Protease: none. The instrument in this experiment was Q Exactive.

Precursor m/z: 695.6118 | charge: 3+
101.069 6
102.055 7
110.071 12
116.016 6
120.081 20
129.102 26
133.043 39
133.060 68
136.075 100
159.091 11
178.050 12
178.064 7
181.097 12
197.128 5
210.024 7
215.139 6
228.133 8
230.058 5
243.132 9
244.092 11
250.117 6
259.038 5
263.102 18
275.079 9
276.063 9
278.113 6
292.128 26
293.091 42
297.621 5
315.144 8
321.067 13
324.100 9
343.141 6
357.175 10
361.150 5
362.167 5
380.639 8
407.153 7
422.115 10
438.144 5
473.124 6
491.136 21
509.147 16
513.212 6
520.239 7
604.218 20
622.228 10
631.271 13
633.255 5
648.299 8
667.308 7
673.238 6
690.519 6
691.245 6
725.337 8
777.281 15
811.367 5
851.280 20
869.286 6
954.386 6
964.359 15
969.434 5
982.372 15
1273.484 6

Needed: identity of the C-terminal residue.
That is asparagine (N).

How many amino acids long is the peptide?
16 amino acid residues.

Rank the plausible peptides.
C(cam)C(cam)TSIC(cam)SLYQLENYC(cam)N
Conf.: confident, 99%
Not ruled out: none

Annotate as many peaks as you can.
Imm-Q (101.069), Imm-E (102.055), a1+ (133.043), y1+ (133.060), Imm-Y (136.075), internal LE-CO (215.139), internal LE (243.132), internal EN (244.092), internal NY-CO (250.117), y2-H2O+ (275.079), y2-NH3+ (276.063), internal NY (278.113), internal YQ (292.128), y2+ (293.091), b2+ (321.067), internal YC(cam) (324.100), internal SIC(cam)-H2O (343.141), internal LEN (357.175), internal SIC(cam) (361.150), internal ENY (407.153), b3+ (422.115), y3-H2O+ (438.144), b4-H2O+ (491.136), b4+ (509.147), internal LENY (520.239), b5-H2O+ (604.218), b5+ (622.228), b7-H2O+ (851.280), b7+ (869.286), b8-H2O+ (964.359), b8+ (982.372), b10+ (1273.484)

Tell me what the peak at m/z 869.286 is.
m/z 869.286 is labelled b7+, which refers to the first 7 residues (CCTSICS), charge 1+.

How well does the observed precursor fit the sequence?
The expected m/z is 695.6109, making the error +1.3 ppm.

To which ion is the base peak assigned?
It is Imm-Y at m/z 136.075: the immonium ion of tyrosine.

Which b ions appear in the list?
b2, b3, b4, b5, b7, b8 and b10.